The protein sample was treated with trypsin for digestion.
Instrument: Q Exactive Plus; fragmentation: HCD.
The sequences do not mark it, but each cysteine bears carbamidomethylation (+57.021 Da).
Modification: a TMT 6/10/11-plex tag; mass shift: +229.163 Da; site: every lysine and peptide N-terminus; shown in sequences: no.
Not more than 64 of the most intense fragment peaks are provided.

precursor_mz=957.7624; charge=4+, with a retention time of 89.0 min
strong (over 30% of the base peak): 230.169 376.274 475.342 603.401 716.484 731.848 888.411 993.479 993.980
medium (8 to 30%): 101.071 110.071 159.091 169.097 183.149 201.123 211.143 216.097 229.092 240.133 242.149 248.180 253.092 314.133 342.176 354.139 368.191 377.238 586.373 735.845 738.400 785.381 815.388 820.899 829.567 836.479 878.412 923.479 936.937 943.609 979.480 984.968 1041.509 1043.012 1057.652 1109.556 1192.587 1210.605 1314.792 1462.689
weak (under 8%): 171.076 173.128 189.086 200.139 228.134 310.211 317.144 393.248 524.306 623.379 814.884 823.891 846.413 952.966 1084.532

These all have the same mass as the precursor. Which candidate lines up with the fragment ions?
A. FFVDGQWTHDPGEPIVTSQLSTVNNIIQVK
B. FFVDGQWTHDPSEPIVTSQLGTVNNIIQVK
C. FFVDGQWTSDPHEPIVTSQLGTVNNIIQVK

Option B, FFVDGQWTHDPSEPIVTSQLGTVNNIIQVK. In terms of matched b and y ions, the counts are 16 for A, 22 for B and 20 for C.

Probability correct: 0.99
Interpreted peaks: 376.27 [y1] | 475.34 [y2] | 603.40 [y3] | 716.48 [y4] | 829.57 [y5] | 943.61 [y6] | 1057.65 [y7] | 1314.79 [y10] | 377.24 [b1] | 524.31 [b2] | 623.38 [b3] | 738.40 [b4] | 923.48 [b6] | 1109.56 [b7] | 1210.61 [b8] | 1462.69 [b10] | 731.85 [b10^2] | 823.89 [b12^2] | 888.41 [b13^2] | 936.94 [b14^2] | 993.48 [b15^2] | 1043.01 [b16^2] | 586.37 [y3-NH3] | 1192.59 [b8-H2O] | 814.88 [b12-H2O^2] | 984.97 [b15-NH3^2] | 1084.53 [b17-H2O^2] | 171.08 [internal-TS-H2O] | 173.13 [internal-VT-CO] | 183.15 [internal-PI-CO] | 189.09 [internal-TS] | 200.14 [internal-NI-CO] | 201.12 [internal-VT] | 211.14 [internal-PI] | 216.10 [internal-SQ] | 228.13 [internal-NI] | 229.09 [internal-NN] | 242.15 [internal-QL] | 253.09 [internal-HD] | 310.21 [internal-PIV] | 314.13 [internal-PSE] | 317.14 [internal-TSQ] | 342.18 [internal-NNI] | 354.14 [internal-THD] | 101.07 [Q immonium] | 110.07 [H immonium] | 159.09 [W immonium] | 230.17 [whole tag] | 815.39 [b12-H2O^2 M+1] | 993.98 [b15^2 M+1]